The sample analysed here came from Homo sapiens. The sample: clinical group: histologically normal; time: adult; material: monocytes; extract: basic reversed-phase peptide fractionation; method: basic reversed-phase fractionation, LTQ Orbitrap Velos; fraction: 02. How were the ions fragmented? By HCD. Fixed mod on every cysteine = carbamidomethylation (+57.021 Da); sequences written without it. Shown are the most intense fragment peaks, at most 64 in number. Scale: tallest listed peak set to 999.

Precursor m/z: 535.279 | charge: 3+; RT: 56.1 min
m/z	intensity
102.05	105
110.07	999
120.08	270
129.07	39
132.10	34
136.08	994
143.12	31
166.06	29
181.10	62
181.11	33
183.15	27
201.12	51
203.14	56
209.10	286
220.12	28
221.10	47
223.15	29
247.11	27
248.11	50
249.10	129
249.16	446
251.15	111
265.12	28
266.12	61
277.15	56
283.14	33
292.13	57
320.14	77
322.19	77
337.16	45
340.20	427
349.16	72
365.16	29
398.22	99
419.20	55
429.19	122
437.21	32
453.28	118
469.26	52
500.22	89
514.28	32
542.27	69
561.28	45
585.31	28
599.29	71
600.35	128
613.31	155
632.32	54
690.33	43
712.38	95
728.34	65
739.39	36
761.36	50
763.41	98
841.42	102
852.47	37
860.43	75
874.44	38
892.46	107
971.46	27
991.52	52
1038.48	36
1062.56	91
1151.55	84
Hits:
1. LYQHAVEYFLHAI: near certain
Modified residues: none; Intensity explained: 81%; From protein: Vacuolar protein sorting-associated protein 4A (VPS4A, Q9UN37); Position in protein: 31-43; Organism: Homo sapiens; Precursor neutral mass: 1602.815 Da; Residues whose order the peaks leave open: L1-Y2, Q3-H4
Fragment assignments: 102.05 -> Imm-E; 110.07 -> Imm-H; 120.08 -> Imm-F; 132.10 -> y1; 136.08 -> Imm-Y; 181.11 -> HA-CO internal; 203.14 -> y2; 209.10 -> HA internal; 223.15 -> LH-CO internal; 249.16 -> a2; 251.15 -> LH internal; 266.12 -> QH internal; 277.15 -> b2; 292.13 -> YQ internal; 322.19 -> y3-H2O; 337.16 -> QHA internal; 340.20 -> y3; 398.22 -> FLH internal; 429.19 -> YQH internal; 437.21 -> HAVE internal; 453.28 -> y4; 469.26 -> FLHA internal; 500.22 -> YQHA internal; 514.28 -> a4; 542.27 -> b4; 561.28 -> YFLH internal; 585.31 -> a5; 600.35 -> y5; 613.31 -> b5; 712.38 -> b6; 763.41 -> y6; 841.42 -> b7; 874.44 -> y7-H2O; 892.46 -> y7; 991.52 -> y8; 1062.56 -> y9; 1151.55 -> b9